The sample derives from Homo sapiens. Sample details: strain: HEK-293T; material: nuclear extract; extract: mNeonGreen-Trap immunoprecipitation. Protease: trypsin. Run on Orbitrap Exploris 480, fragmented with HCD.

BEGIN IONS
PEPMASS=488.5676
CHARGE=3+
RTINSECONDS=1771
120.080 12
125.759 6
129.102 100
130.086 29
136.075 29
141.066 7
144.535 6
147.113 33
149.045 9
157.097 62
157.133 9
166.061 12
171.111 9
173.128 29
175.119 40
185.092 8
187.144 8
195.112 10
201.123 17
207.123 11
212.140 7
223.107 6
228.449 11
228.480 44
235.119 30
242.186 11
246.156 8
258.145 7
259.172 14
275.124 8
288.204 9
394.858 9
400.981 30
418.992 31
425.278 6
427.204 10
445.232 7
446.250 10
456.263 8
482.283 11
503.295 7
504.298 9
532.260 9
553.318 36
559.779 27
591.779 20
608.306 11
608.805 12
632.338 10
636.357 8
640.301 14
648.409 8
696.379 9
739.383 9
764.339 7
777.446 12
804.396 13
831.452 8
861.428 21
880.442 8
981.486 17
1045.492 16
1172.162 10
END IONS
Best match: SPPHCELM(+15.99)AGHLR, almost certain
Mods: oxidation on M8 | Calculated mass: 1462.6809 Da | Precursor error: +0.0 ppm | Share of listed intensity explained: 29% | Backbone bonds with an ion: 8 of 12 | Species: Homo sapiens | Neutral mass: 1462.681 Da | Stretches of unproven order: S1-P2, C5-L7, G10-H11
Annotation:
- a2, 157.097
- y1, 175.119
- y5, 553.318
- y10-CH4SO++, 559.779
- y10++, 591.779
- y9, 1045.492
- y11++, 640.301
- y11-CH4SO++ 13C, 608.805
- y11-CH4SO++, 608.306
- y4, 482.283
- y11+++, 427.204
- y2, 288.204
- y10+++, 394.858
- b2, 185.092
- y6-CH4SO, 636.357
- b7, 764.339